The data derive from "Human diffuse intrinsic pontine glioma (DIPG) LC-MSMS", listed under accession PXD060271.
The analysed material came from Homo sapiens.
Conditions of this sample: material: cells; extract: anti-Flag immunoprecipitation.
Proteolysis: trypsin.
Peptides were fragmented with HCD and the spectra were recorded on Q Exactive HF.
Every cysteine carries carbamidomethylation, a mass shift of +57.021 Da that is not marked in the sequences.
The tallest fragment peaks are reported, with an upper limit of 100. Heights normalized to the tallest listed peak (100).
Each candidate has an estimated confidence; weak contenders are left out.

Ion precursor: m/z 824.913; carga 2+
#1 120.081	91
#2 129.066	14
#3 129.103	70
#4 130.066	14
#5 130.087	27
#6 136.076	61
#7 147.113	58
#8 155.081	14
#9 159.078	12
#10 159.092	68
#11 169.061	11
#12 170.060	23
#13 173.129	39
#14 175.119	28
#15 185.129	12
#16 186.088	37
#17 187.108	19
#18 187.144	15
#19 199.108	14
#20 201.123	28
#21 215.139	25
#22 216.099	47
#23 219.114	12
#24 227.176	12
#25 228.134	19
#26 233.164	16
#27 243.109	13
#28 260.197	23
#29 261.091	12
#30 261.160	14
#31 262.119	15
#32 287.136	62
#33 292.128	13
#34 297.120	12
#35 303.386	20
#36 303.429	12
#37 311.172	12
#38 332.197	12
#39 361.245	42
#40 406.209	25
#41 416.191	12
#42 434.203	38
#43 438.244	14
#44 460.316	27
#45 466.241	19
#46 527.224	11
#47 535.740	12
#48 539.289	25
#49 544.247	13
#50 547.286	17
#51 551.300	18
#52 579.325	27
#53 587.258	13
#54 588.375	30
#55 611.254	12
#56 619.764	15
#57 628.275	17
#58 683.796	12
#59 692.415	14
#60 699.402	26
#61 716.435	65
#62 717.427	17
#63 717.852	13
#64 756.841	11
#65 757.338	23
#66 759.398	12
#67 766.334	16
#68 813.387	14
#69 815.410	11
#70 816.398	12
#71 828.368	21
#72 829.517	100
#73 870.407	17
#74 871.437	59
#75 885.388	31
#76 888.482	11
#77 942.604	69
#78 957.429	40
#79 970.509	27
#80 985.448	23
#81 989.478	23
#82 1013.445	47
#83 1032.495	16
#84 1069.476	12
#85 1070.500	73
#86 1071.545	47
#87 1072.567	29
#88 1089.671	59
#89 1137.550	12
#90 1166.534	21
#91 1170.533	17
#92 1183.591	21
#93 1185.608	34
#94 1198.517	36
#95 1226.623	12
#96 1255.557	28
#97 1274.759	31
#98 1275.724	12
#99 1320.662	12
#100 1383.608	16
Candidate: TLNHLISGFENFEK, 0.90
Chemical formula: C75H113N19O23 | Share of listed intensity explained: 23% | Bonds covered: 9 of 13 | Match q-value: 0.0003 | Protein's organism: Homo sapiens | Neutral mass: 1647.811 Da | Order taken from the database: T1-L2, F9-N11, F12-E13
Interpreted peaks: imm. F 120.081 | y1-H2O+ 129.103 | y1-NH3+ 130.087 | y1+ 147.113 | a2+ 187.144 | b2+ 215.139 | b3-H2O+ 311.172 | a4+ 438.244 | b4+ 466.241 | b5+ 579.325 | b6+ 692.415 | y12++ 717.852 | y6+ 813.387 | prec-NH3++ 816.398 | y7+ 870.407 | y8+ 957.429 | y9+ 1070.500 | y10+ 1183.591 | b11+ 1226.623 | y11+ 1320.662